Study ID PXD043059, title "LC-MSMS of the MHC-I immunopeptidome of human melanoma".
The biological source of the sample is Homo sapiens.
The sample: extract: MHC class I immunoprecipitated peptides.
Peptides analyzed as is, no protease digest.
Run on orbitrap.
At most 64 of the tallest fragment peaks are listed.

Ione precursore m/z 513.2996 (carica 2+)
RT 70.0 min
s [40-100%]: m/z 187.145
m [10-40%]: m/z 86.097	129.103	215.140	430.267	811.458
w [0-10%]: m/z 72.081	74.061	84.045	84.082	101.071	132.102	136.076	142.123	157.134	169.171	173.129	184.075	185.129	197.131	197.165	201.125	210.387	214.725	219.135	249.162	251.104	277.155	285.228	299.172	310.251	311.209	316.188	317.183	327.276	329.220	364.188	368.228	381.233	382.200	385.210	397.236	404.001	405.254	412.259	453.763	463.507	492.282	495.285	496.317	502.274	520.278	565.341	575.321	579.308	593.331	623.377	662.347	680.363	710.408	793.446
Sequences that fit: {"TLTSKLYSL": 0.99}
Chemical formula: C47H80N10O15; Calculated monoisotopic mass: 1024.5805 Da; Error: +4.1 ppm; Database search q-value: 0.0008; Protein: Cytochrome b-c1 complex subunit 9 (UQCR10, Q9UDW1); Position in protein: 5-13
What each peak is: [(132.102, "y1+"), (219.135, "y2+"), (382.200, "y3+"), (495.285, "y4+"), (623.377, "y5+"), (710.408, "y6+"), (811.458, "y7+"), (215.140, "b2+"), (316.188, "b3+"), (201.125, "y2-H2O+"), (364.188, "y3-H2O+"), (793.446, "y7-H2O+"), (453.763, "y8-H2O++"), (197.131, "b2-H2O+"), (385.210, "b4-H2O+"), (74.061, "a1+"), (187.145, "a2+"), (249.162, "internal LY-CO"), (251.104, "internal YS"), (277.155, "internal LY"), (299.172, "internal TSK-H2O"), (311.209, "internal SKL-H2O"), (317.183, "internal TSK"), (329.220, "internal SKL"), (405.254, "internal KLY"), (430.267, "internal LTSK"), (492.282, "internal SKLY"), (84.082, "imm. K-NH3"), (86.097, "imm. L/I"), (136.076, "imm. Y")]